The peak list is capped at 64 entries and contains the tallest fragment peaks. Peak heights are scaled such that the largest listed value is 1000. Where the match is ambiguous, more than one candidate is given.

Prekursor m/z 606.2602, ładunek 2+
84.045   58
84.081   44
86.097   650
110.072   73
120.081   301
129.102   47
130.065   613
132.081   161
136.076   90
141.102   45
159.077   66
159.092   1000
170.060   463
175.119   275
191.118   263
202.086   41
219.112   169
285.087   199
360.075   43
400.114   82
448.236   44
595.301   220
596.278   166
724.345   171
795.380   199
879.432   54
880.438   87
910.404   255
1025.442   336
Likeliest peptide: WDDAEFC(+57.02)LR
Match probability: 99%
Formula: C53H74N14O17S
Monoisotopic mass: 1210.5077 Da
Intensity explained: 56%
Bond coverage: 7 of 8
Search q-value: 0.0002
Observed mass: 1210.506 Da
Residues the ladder does not order: C7-L8
Marked peaks:
84.045   58 "E-H2O immonium"
84.081   44 "?"
86.097   650 "L/I immonium"
110.072   73 "?"
120.081   301 "F immonium"
129.102   47 "?"
130.065   613 "?"
132.081   161 "?"
136.076   90 "?"
141.102   45 "?"
159.077   66 "?"
159.092   1000 "W immonium"
170.060   463 "?"
175.119   275 "y1"
191.118   263 "?"
202.086   41 "?"
219.112   169 "?"
285.087   199 "?"
360.075   43 "?"
400.114   82 "?"
448.236   44 "y3"
595.301   220 "y4"
596.278   166 "?"
724.345   171 "y5"
795.380   199 "y6"
879.432   54 "?"
880.438   87 "?"
910.404   255 "y7"
1025.442   336 "y8"

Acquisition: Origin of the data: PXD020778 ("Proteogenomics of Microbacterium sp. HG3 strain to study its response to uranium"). Organism of origin: Microbacterium sp. The sample: strain: HG3. Peptides were produced with trypsin as the protease. Instrument for these spectra: Q Exactive HF.